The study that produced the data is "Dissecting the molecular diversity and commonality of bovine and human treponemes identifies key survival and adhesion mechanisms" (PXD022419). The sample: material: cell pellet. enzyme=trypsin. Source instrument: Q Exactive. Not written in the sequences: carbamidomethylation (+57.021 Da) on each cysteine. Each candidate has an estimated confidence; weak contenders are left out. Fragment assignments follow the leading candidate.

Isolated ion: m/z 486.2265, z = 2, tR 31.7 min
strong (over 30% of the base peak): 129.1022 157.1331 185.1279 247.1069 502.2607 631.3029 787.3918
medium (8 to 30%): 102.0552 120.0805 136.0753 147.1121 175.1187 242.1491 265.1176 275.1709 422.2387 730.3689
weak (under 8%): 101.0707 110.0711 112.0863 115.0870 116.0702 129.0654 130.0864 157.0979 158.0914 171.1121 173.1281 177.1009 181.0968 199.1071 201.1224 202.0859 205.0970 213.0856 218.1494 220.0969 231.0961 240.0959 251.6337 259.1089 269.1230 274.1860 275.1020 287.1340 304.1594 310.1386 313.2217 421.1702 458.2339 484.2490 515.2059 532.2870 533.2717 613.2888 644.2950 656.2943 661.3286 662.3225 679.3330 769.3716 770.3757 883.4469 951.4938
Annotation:
mz,ion
147.1121,y1
218.1494,y2
275.1709,y3
422.2387,y4
679.3330,y6
129.1022,y1-H2O
130.0864,y1-NH3
201.1224,y2-NH3
533.2717,y5-NH3
661.3286,y6-H2O
275.1020,b2-H2O
102.0552,a1
265.1176,a2
101.0707,imm Q
120.0805,imm F
136.0753,imm Y
Suggested sequence: EYEQFGAK
Conf.: firm, 99%
PTMs: none
Chemical formula: C44H62N10O15
Calculated monoisotopic mass: 970.4396 Da
Precursor error: -1.2 ppm
Intensity explained: 24%
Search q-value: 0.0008
Source protein: Lipoprotein (HMPREF9195_01154, A0AA87NLY6)
Observed mass: 970.438 Da
Order taken from the database: E1-Y2, E3-Q4
Likely interfering peptide: ALGVEPTER/2 at m/z 486.26, with y1 175.1187, b2 185.1279, b3 242.1491, y2 304.1594, y4 502.2607, y5 631.3029, y6 730.3689, y7 787.3918